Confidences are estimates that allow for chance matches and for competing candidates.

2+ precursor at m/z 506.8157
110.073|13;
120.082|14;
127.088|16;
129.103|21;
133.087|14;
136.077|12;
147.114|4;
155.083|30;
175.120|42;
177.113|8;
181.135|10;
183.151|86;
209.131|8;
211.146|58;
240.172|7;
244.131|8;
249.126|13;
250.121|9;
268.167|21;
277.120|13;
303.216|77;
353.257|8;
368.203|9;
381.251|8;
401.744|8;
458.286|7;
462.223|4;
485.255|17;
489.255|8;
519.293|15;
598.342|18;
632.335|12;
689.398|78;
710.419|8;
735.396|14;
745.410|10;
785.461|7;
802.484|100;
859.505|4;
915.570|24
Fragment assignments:
175.120	y1+ +R
303.216	y2+ +K
519.293	y4+ +TD
689.398	y6+ +GI
802.484	y7+ +L
401.744	y7++
915.570	y8+ +L
458.286	y8++
211.146	b2+ +PL
381.251	b4+ +LG
710.419	b7+ +ITD
785.461	y7-NH3+
183.151	a2+
353.257	a4+
244.131	int(DK)
Candidates:
1. PLLGITDKR, probability 99%
Modifications: none | Calculated monoisotopic mass: 1011.6077 Da | Explained intensity: 63% | Cleavages seen: 7 of 8 | Source protein: Aprataxin and PNK-like factor (APLF, Q8IW19) | Position in protein: 29-37 | Species: Homo sapiens | Stretches of unproven order: T6-D7

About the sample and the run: The sample originates from Homo sapiens. Fragmentation technique: HCD.